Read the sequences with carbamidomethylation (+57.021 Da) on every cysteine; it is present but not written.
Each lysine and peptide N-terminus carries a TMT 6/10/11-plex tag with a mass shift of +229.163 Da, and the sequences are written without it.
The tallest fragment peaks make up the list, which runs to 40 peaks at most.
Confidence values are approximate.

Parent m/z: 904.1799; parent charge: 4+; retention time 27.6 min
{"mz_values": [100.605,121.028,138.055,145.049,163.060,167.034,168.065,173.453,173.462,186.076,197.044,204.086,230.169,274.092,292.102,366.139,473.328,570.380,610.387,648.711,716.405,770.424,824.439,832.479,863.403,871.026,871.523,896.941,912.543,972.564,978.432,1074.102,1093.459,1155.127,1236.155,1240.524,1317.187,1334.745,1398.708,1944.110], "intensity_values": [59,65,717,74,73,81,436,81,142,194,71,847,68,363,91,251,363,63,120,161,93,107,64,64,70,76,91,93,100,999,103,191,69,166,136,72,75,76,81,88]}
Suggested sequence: AEFN(+1872.65)ITLIHPK (0.90)
Mods: an N-glycan of composition HexNAc3Hex6NeuAc1 on N4
Share of listed intensity explained: 80%
Bonds covered: 2 of 10
Protein: Aminopeptidase N (ANPEP, P15144)
Protein's organism: Homo sapiens
Neutral mass: 3612.690 Da
Order taken from the database: A1-I8, P10-K11
Annotation:
473.33,y2
610.39,y3
138.06,HexNAc fragment
168.07,HexNAc-2H2O
186.08,HexNAc-H2O
204.09,HexNAc
274.09,NeuAc-H2O
292.10,NeuAc
366.14,HexHexNAc
648.71,Y1+++
716.41,Y2+++
770.42,Y3+++
824.44,Y4+++
871.03,Y0++
972.56,Y1++
1074.10,Y2++
1155.13,Y3++
1236.16,Y4++
1317.19,Y5++
1944.11,Y1
230.17,whole tag
871.52,Y0++ 13C

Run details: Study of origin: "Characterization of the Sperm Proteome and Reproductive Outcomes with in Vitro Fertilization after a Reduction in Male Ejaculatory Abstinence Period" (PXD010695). Sample species: Homo sapiens. Sample conditions: material: sperm from semen; clinical group: normal. Digestion protease: trypsin. Fragmentation: HCD; instrument: Orbitrap Fusion.